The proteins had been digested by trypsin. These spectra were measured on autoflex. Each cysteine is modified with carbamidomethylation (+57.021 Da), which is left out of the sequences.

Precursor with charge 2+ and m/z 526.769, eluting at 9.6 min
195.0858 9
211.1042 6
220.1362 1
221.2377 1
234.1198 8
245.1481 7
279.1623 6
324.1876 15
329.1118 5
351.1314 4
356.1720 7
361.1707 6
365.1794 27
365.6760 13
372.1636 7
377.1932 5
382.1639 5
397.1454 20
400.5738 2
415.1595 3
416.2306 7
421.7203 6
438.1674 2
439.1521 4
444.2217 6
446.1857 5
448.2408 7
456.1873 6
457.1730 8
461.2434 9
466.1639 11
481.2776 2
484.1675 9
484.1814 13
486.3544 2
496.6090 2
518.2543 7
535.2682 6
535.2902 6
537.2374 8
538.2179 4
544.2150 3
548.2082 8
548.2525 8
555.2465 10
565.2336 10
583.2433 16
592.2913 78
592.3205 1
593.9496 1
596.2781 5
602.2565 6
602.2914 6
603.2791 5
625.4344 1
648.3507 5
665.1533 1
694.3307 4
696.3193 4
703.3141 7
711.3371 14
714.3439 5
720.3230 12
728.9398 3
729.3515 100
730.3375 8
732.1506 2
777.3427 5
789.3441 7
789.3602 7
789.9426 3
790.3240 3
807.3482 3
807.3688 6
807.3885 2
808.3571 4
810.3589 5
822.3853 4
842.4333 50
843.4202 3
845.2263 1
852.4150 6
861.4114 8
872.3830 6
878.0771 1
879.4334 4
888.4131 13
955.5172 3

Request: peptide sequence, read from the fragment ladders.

The precursor ion (m/z 526.769, charge 2+) has a neutral mass of 1051.523 Da.

y ladder (C-terminus first), start = water + proton (19.018):
y 448.2408: +429.2230 = unidentified residues
y 535.2682: +87.0274 = S
y 592.2913: +57.0231 = G
y 729.3515: +137.0602 = H
y 842.4333: +113.0818 = L/I
y 955.5172: +113.0839 = L/I
The last y ion falls 97.01 short of MH+, which corresponds to N(-17.03)

The b series is read from the N-terminus and starts from a proton (1.007):
b 211.1042: +210.0969 = unidentified residues
b 324.1876: +113.0834 = L/I
b 461.2434: +137.0558 = H
b 720.3230: +259.0796 = maybe C(+57.02) + V, or M + Q; order not shown
b 807.3688: +87.0458 = S
The last b ion falls 227.15 short of MH+ minus water, which corresponds to maybe A + R, or K + V; order not shown

Given the precursor mass, the b ion at 720.3230 and the y ion at 448.2408 break bonds that are 115.03 apart: D

These steps get as far as N[-17.0265]LLHGSDS{227.15}, leaving the gaps open. Read L as L or I.

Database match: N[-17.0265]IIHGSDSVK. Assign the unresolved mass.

227.15 = VK (calculated 227.163)
Whole peptide: calculated 1051.530 Da, measured 1051.523.

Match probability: 90%
Annotated peaks: {"195.0858": "internal HG", "211.1042": "b(2)", "324.1876": "b(3)", "356.1720": "y(7)-H2O++", "365.1794": "y(7)++", "397.1454": "internal HGSD", "421.7203": "y(8)++", "444.2217": "b(4)-NH3", "448.2408": "y(4)", "461.2434": "b(4)", "518.2543": "precursor-NH3++", "535.2682": "y(5)", "592.2913": "y(6)", "703.3141": "b(7)-NH3", "711.3371": "y(7)-H2O", "720.3230": "b(7)", "729.3515": "y(7)", "789.3602": "b(8)-H2O", "790.3240": "b(8)-NH3", "807.3688": "b(8)", "842.4333": "y(8)", "888.4131": "b(9)-H2O", "955.5172": "y(9)"}